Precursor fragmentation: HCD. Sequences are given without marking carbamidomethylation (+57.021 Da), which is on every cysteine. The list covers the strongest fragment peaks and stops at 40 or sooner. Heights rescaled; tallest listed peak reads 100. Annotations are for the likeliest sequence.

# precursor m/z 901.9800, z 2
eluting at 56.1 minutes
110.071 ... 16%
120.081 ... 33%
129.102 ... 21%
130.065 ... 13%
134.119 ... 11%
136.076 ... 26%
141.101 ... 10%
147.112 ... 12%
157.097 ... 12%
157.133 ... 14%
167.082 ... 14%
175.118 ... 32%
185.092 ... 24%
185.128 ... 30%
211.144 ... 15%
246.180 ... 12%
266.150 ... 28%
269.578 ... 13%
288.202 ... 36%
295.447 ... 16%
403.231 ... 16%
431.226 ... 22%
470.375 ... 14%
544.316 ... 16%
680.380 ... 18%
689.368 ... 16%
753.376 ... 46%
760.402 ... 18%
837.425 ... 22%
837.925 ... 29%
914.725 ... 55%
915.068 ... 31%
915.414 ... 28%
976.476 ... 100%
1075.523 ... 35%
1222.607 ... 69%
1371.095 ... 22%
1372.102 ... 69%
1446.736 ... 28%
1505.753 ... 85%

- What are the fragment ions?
  175.118 y1, 288.202 y2, 403.231 y3, 689.368 y6, 760.402 y7, 976.476 y9, 1075.523 y10, 1222.607 y11, 1505.753 y14, 753.376 y14^2, 185.128 b2, 157.133 a2, 157.097 internal-PS-CO, 167.082 internal-PS-H2O, 185.092 internal-PS, 211.144 internal-IP, 431.226 internal-PSVF, 120.081 F immonium

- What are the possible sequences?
  1. IAIPSVFVSEAASQDLR (90%)

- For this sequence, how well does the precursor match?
  By calculation the m/z is 901.9860, which means an error of -6.6 ppm.

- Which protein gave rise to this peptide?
  E3 ubiquitin-protein ligase ZNRF4 (ZNRF4, Q8WWF5), residues 207 to 223.

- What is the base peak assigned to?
  m/z 976.476 is labelled y9, which refers to the last 9 residues (SEAASQDLR), charge 1+.